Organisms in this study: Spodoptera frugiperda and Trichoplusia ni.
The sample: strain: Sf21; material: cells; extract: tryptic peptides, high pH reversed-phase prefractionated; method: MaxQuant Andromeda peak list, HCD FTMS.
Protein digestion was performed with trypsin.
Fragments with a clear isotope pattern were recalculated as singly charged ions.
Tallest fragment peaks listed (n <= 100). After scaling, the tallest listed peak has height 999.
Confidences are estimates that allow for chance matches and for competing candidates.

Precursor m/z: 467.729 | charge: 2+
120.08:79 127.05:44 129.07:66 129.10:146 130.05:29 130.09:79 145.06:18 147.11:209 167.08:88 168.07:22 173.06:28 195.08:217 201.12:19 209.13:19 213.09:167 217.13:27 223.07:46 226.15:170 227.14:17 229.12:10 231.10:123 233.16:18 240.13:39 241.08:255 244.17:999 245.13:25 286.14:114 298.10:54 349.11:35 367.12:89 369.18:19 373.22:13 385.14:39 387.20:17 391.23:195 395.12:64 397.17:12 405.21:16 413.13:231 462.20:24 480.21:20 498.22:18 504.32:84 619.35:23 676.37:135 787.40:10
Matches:
  EEGDLFPK: very high, 99%
Mods: none; Matched intensity: 73%; Backbone bonds with an ion: 6 of 7; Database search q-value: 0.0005; From protein: Aldo-keto reductase family 1 member B1-like isoform X1 (LOC118278850, A0A9R0DHP9); Position in protein: 158-165; Species: Spodoptera frugiperda; Residues the ladder does not order: none
Peak identities: {"y2+": 244.17, "b2-H2O+": 241.08, "b4-H2O+": 413.13, "y1+": 147.11, "y3+": 391.23, "y2-H2O+": 226.15, "y1-H2O+": 129.10, "y6+": 676.37, "a2+": 231.10, "internal GDL": 286.14, "y4+": 504.32, "y1-NH3+": 130.09, "imm(F)": 120.08, "b3-H2O+": 298.10, "internal GD": 173.06, "internal FP-CO": 217.13, "internal FP": 245.13, "y5+": 619.35, "internal DL-CO": 201.12, "internal GD-CO": 145.06, "y2-NH3+": 227.14, "y3-H2O+": 373.22, "internal DL": 229.12, "y7-H2O+": 787.40}